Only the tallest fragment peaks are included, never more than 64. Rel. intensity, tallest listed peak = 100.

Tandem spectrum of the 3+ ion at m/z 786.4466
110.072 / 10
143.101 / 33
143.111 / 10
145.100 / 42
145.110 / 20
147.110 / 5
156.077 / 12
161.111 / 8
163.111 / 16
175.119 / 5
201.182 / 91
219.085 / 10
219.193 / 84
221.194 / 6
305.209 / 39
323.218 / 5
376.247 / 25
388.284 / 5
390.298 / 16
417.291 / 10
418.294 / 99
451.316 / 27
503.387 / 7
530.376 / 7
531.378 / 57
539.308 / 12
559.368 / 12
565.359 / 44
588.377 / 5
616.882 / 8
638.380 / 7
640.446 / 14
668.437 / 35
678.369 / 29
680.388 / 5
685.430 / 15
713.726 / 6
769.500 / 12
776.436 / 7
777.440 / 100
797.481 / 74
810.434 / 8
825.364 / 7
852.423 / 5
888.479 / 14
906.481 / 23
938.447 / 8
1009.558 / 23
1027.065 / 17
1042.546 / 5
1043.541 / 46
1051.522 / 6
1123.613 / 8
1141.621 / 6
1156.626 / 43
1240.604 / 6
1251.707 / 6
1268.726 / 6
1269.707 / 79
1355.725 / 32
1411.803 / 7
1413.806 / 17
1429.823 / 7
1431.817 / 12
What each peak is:
  451.316 y(1)
  588.377 y(2)
  685.430 y(3)
  559.368 y(4) 2+
  616.882 y(5) 2+
  376.247 b(1)
  539.308 b(2)
  638.380 b(3)
  810.434 b(5)
  1240.604 b(9)
  1429.823 y(7)-NH3
  110.072 imm(H)
Best candidate: [iTRAQ8plex]-AYVGDTVDDK[iTRAQ8plex]PHK[iTRAQ8plex]
Certainty: 0.90
PTMs: an iTRAQ 8-plex tag on the N-terminus, an iTRAQ 8-plex tag on K10 and an iTRAQ 8-plex tag on K13
Molecular formula: C84[13C]21H169N26[15N]3O31
Precursor error: +1.1 ppm
Explained intensity: 10%
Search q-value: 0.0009
Source protein: Beta-arrestin-1 (C7M84_004168, A0A3R7QT65)
Species: Penaeus vannamei
Order not fixed by the main ion series: G4-D5, T6-D8

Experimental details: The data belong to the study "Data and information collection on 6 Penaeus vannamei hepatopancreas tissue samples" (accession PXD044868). The analysed material came from Penaeus vannamei. Proteins were cut into peptides with trypsin. MS/MS acquired on Q Exactive HF.